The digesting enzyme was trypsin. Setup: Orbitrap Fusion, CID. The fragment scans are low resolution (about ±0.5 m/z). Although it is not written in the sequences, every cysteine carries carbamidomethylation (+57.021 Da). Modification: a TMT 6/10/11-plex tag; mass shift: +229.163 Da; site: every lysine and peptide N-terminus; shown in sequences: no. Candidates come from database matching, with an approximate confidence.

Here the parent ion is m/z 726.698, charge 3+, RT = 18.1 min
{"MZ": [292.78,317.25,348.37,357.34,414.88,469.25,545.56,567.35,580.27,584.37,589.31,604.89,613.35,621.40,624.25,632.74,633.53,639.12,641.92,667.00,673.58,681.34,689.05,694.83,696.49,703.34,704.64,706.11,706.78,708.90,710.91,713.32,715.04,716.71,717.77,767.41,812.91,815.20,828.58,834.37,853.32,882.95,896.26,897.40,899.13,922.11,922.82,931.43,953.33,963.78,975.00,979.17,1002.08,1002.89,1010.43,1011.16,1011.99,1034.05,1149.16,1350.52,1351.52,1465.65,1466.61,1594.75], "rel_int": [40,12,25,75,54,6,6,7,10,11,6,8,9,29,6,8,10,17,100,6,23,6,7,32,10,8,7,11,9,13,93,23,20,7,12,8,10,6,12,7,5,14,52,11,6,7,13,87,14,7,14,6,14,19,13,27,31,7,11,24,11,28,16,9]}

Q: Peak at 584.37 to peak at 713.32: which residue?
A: The two peaks differ by 128.95; this matches glutamate (E), residue mass 129.04.

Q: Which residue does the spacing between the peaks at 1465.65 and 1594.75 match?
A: Here the gap is 129.10, a match for glutamate (E) with its residue mass of 129.04.

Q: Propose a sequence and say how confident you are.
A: SPPGAAGEGPGGADDEGPVRR - 99%

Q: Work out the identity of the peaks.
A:
584.37  y5
292.78  y5++
713.32  y6 +E
357.34  y6++
414.88  y7++ +D
613.35  y12++
641.92  y13++ +G
706.11  y14++ +E
834.37  y18++
882.95  y19++ +P
931.43  y20++ +P
317.25  b1 +S
639.12  b5
767.41  b7 +AG
896.26  b8 +E
953.33  b9 +G
1350.52  b14
1465.65  b15 +D
1594.75  b16 +E
1002.89  b20++
567.35  y5-NH3
632.74  y13-H2O++
621.40  y20+++ or b5-H2O
897.40  b8 iso1
1351.52  b14 iso1
1466.61  b15 iso1

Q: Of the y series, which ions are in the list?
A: y5, y6, y7, y12, y13, y14, y18, y19 and y20.

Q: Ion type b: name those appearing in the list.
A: b1, b5, b7, b8, b9, b14, b15, b16 and b20.

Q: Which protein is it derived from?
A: Protein phosphatase 1 regulatory subunit 14B (PPP1R14B, Q96C90), residues 32 to 52.